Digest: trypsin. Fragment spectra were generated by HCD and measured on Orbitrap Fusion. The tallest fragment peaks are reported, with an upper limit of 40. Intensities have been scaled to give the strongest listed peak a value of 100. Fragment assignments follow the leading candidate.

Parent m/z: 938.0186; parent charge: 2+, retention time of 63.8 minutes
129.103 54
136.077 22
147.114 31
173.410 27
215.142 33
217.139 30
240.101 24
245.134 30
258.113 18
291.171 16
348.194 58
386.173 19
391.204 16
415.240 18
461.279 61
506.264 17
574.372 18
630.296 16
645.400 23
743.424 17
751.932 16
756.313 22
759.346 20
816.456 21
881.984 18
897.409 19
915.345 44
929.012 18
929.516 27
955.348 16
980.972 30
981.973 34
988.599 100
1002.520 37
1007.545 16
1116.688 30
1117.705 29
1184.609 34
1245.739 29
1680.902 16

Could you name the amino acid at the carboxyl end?
Lysine, K.

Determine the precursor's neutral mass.
1874.023 Da = 2 × (m/z − 1.00728).

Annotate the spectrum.
| m/z | ion |
|---|---|
| 129.10 | y1-H2O |
| 147.11 | y1 |
| 217.14 | a2 |
| 240.10 | EQ-H2O internal |
| 245.13 | b2 |
| 258.11 | EQ internal |
| 291.17 | y3 |
| 348.19 | y4 |
| 386.17 | EQQ internal |
| 415.24 | PFVA internal |
| 461.28 | y5 |
| 574.37 | y6 |
| 630.30 | b5 |
| 645.40 | y7 |
| 759.35 | b6 |
| 929.01 | prec-H2O++ |
| 929.52 | prec-NH3++ |
| 988.60 | y10 |
| 1116.69 | y11 |
| 1245.74 | y12 |

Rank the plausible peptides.
LMEQQEKPFVAILGGSK
Estimated probability: 99%

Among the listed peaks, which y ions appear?
y1, y3, y4, y5, y6, y7, y10, y11 and y12.

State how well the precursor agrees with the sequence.
The calculated value is m/z 938.0059, and the resulting error is +13.6 ppm.